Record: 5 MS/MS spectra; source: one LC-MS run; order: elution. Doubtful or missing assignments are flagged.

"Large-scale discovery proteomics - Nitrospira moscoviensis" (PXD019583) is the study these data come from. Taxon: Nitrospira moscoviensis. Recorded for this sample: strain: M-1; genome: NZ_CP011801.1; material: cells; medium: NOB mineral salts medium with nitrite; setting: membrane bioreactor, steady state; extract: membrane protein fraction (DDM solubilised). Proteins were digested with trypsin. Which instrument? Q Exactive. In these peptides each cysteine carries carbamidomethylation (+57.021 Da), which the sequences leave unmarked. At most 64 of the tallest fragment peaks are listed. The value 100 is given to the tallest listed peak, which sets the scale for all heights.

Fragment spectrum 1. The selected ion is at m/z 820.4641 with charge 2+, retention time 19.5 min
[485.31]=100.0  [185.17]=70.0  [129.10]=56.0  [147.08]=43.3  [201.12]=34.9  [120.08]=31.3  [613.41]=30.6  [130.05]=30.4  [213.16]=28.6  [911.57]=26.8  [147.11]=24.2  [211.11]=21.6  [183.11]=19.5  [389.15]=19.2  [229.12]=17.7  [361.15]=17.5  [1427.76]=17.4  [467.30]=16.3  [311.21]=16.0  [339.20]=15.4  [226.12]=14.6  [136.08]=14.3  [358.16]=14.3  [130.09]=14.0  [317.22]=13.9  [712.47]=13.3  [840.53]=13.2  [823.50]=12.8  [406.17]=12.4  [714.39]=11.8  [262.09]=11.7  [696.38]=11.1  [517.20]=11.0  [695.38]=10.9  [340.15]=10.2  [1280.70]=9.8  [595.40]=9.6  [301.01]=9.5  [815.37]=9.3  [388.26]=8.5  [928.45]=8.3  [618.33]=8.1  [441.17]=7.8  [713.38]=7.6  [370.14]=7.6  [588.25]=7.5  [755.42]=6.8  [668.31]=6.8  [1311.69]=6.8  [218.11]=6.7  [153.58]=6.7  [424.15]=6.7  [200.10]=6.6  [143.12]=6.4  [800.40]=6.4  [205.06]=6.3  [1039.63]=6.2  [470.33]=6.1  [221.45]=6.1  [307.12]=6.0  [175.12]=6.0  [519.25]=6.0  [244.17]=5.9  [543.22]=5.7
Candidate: VLFD[-18.0106]SGQAQVKPAGLK, probability 0.80 or VLFDS[-18.0106]GQAQVKPAGLK, probability 0.10
Peak assignments (best match): 147.11 (y1 +K), 317.22 (y3 +GL), 388.26 (y4 +A), 485.31 (y5 +P), 613.41 (y6 +K), 712.47 (y7 +V), 840.53 (y8 +Q), 911.57 (y9 +A), 1039.63 (y10 +Q), 1280.70 (y13 +D[-18.0106]SG), 1427.76 (y14 +F), 714.39 (y14++), 213.16 (b2 +VL), 800.40 (b8), 928.45 (b9 +Q), 129.10 (y1-H2O), 130.09 (y1-NH3), 823.50 (y8-NH3), 618.33 (b12-NH3++), 185.17 (a2), 200.10 (QA internal), 226.12 (PAG internal), 339.20 (PAGL internal), 370.14 (D[-18.0106]SGQ internal), 389.15 (FD[-18.0106]SG internal), 120.08 (Imm-F)

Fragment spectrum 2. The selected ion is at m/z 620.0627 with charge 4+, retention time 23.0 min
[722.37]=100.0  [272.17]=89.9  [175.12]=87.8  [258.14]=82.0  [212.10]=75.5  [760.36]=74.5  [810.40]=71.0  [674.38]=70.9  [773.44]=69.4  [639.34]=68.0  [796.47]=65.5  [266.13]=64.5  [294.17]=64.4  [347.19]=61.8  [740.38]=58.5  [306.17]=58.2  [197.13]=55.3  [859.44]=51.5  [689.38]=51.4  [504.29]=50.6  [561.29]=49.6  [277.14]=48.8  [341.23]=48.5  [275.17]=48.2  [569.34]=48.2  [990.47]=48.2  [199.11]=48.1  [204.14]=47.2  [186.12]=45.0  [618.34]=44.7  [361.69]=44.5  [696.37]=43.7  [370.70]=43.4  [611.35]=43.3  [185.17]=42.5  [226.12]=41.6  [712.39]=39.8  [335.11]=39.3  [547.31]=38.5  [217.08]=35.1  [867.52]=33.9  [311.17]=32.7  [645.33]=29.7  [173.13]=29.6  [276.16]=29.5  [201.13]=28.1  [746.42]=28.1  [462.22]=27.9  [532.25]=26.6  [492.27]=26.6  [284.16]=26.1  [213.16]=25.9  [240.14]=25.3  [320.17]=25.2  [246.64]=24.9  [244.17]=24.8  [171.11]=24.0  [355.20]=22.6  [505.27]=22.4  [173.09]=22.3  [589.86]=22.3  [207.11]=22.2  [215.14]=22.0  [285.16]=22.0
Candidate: HRPTFTPNVDMGDHVVIVN[+0.9840]AEK, probability 0.90
Peak assignments: 276.16 (y2 +EK), 347.19 (y3 +A), 462.22 (y4 +N[+0.9840]), 561.29 (y5 +V), 674.38 (y6 +I), 773.44 (y7 +V), 294.17 (b2 +HR), 492.27 (b4 +PT), 246.64 (b4++), 639.34 (b5 +F), 320.17 (b5++), 740.38 (b6 +T), 370.70 (b6++), 258.14 (y2-H2O), 277.14 (b2-NH3), 311.17 (b5-H2O++), 722.37 (b6-H2O), 361.69 (b6-H2O++), 611.35 (a5), 712.39 (a6)

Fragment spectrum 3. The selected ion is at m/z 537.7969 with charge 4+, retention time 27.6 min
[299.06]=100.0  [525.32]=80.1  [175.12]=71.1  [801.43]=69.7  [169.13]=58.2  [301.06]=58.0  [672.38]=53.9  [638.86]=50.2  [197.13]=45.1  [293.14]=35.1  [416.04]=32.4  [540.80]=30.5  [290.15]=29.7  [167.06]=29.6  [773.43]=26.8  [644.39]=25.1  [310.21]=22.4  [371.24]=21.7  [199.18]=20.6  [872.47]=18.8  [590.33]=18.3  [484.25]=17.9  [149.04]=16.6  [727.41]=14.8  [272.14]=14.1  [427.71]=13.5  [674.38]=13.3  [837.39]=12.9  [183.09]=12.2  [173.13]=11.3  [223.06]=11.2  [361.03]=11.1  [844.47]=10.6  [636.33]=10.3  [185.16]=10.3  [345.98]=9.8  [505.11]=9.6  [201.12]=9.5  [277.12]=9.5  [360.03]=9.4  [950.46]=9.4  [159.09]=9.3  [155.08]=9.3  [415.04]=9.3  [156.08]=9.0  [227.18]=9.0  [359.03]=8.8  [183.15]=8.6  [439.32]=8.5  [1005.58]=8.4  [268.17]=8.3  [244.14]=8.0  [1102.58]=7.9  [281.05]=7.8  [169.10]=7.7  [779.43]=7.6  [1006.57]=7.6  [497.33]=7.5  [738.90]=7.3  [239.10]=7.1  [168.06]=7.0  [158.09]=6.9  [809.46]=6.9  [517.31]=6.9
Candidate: RLTPGFEAPVLLAYSSRN[+0.9840]R, probability 0.99
Peak assignments: 175.12 (y1 +R), 290.15 (y2 +N[+0.9840]), 427.71 (y7++), 484.25 (y8++ +L), 540.80 (y9++ +L), 590.33 (y10++ +V), 638.86 (y11++ +P), 738.90 (y13++ +EA), 371.24 (b3 +RLT), 525.32 (b5 +PG), 672.38 (b6 +F), 801.43 (b7 +E), 872.47 (b8 +A), 158.09 (y1-NH3), 272.14 (y2-H2O), 837.39 (y7-NH3), 950.46 (y8-NH3), 644.39 (a6), 773.43 (a7), 844.47 (a8), 268.17 (APV internal), 310.21 (PVL internal)

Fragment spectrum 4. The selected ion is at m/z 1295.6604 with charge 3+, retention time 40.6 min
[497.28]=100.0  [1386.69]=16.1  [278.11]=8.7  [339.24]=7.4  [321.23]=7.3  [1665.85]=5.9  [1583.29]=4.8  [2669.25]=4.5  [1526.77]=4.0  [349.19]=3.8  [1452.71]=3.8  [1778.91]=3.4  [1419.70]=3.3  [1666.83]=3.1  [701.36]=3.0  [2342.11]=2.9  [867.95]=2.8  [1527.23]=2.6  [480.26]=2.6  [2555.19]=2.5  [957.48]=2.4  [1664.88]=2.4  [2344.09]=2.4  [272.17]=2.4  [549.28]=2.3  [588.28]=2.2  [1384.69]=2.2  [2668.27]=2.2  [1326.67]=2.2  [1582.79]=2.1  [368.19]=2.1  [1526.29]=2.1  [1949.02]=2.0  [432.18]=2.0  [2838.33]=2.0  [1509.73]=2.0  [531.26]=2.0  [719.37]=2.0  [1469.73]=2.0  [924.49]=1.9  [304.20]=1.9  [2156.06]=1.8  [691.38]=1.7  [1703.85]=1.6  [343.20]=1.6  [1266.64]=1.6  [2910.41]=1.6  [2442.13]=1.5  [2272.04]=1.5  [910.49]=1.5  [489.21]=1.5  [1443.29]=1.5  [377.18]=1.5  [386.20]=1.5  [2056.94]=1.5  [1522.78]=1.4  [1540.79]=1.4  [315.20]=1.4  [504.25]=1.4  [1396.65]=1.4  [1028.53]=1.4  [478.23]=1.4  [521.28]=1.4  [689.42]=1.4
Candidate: GYGVTAGILN[+0.9840]VADVTYNSLAVRFDPFNAPTFDPGAPR via the M+1 peak, probability 0.65 or GYGVTAGILNVADVTYN[+0.9840]SLAVRFDPFNAPTFDPGAPR via the M+1 peak, probability 0.15 or GYGVTAGILNVADVTYNSLAVRFDPFNAPTFDPGAPR via the M+2 peak, probability 0.10
Peak assignments (best match): 272.17 (y2 +PR), 497.28 (y5 +PGA), 957.48 (y9), 1028.53 (y10 +A), 1386.69 (y13 +PFN), 1326.67 (y24++), 1419.70 (y26++ +AD), 1526.77 (y28++ +N[+0.9840]V), 1583.29 (y29++ +L), 1703.85 (y32++ +AGI), 278.11 (b3 +GYG), 377.18 (b4 +V), 478.23 (b5 +T), 719.37 (b8 +AGI), 480.26 (y5-NH3), 531.26 (b6-H2O), 588.28 (b7-H2O), 701.36 (b8-H2O), 2910.41 (b28-NH3), 349.19 (a4), 691.38 (a8), 343.20 (TAGI internal), 386.20 (NSLA internal)

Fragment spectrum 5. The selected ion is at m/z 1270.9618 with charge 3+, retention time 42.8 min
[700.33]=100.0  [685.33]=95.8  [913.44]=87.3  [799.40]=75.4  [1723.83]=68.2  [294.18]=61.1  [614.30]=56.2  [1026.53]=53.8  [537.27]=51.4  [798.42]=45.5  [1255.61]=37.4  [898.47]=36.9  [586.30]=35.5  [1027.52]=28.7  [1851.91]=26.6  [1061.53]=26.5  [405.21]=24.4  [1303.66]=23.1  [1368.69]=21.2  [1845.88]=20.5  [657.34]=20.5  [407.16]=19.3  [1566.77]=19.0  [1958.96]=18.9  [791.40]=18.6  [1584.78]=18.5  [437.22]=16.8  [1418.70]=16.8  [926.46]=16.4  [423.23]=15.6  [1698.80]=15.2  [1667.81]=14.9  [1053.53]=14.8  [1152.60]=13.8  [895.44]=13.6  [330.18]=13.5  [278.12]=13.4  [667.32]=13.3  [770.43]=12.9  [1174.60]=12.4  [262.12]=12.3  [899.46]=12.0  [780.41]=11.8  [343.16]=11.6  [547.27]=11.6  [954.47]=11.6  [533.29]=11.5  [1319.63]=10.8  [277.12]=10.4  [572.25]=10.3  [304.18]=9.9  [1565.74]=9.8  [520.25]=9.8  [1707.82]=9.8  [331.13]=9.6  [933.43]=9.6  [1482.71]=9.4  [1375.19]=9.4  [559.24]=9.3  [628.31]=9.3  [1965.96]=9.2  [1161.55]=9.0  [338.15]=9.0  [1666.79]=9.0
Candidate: LSFEHALDIGGDLTDNFIKGTFDELYVVYNEFK via the M+1 peak, probability 0.99
Peak assignments: 294.18 (y2 +FK), 423.23 (y3 +E), 537.27 (y4 +N), 700.33 (y5 +Y), 799.40 (y6 +V), 898.47 (y7 +V), 1061.53 (y8 +Y), 1174.60 (y9 +L), 1303.66 (y10 +E), 1418.70 (y11 +D), 1565.74 (y12 +F), 1666.79 (y13 +T), 1723.83 (y14 +G), 1851.91 (y15 +K), 926.46 (y15++), 614.30 (b5), 685.33 (b6 +A), 343.16 (b6++), 798.42 (b7 +L), 913.44 (b8 +D), 1026.53 (b9 +I), 1255.61 (b12 +GGD), 628.31 (b12++), 1368.69 (b13 +L), 1584.78 (b15 +TD), 1698.80 (b16 +N), 1845.88 (b17 +F), 1958.96 (b18 +I), 1375.19 (b25++), 405.21 (y3-H2O), 520.25 (y4-NH3), 330.18 (b3-H2O), 667.32 (b6-H2O), 780.41 (b7-H2O), 895.44 (b8-H2O), 1566.77 (b15-H2O), 586.30 (a5), 657.34 (a6), 262.12 (NF internal), 277.12 (FE internal), 278.12 (YN internal), 331.13 (TDN internal), 338.15 (EHA internal), 407.16 (YNE internal), 437.22 (HALD internal)